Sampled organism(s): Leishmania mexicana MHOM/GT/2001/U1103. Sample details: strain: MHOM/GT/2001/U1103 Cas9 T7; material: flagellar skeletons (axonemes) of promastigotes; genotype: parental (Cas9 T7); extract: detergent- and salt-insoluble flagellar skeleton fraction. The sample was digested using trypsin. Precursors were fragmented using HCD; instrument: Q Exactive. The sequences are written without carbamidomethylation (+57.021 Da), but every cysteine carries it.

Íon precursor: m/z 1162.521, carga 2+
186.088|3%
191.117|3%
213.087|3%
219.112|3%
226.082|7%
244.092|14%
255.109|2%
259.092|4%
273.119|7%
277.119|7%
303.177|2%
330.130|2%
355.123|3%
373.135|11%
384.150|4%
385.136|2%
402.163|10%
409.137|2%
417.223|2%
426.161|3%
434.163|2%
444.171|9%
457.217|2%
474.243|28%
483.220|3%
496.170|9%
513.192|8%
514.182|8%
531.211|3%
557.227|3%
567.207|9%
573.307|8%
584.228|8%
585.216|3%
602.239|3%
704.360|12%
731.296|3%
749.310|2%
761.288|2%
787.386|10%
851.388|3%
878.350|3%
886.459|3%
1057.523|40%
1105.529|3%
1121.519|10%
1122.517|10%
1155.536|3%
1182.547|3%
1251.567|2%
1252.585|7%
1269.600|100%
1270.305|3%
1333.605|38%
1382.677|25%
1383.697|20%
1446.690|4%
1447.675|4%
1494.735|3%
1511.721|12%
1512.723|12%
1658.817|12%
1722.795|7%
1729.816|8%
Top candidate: SANEEAFELPDGNVM(ox)MVGNQR, 0.95
Formula: C95H150N28O36S2
Calculated monoisotopic mass: 2323.0209 Da
Backbone bonds with an ion: 14 of 20
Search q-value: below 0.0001
Protein match: Actin (LMXM_04_1230, E9AKA4)
Position in protein: 218-238
Species: Leishmania mexicana
Neutral mass: 2323.027 Da
Order not shown by the fragments: S1-N3, P10-D11, G12-V14, Q20-R21
Assigned peaks: y2 at 303.18, y3 at 417.22, y4 at 474.24, y5 at 573.31, y6 at 704.36, y7 at 851.39, y10 at 1121.52, y12 at 1333.61, y13 at 1446.69, y15 at 1722.80, b3 at 273.12, b4 at 402.16, b5 at 531.21, b6 at 602.24, b7 at 749.31, b8 at 878.35, y4-NH3 at 457.22, y7-CH4SO at 787.39, y8-CH4SO at 886.46, y10-CH4SO at 1057.52, y12-CH4SO at 1269.60, y13-CH4SO at 1382.68, y14-CH4SO at 1511.72, b3-H2O at 255.11, b4-H2O at 384.15, b4-NH3 at 385.14, b5-H2O at 513.19, b5-NH3 at 514.18, b6-H2O at 584.23, b6-NH3 at 585.22, b7-H2O at 731.30, int EEA at 330.13, int NEE-H2O at 355.12, int NEE at 373.14, int ANEE at 444.17, int PDGNV at 483.22, y10 13C at 1122.52, y14-CH4SO 13C at 1512.72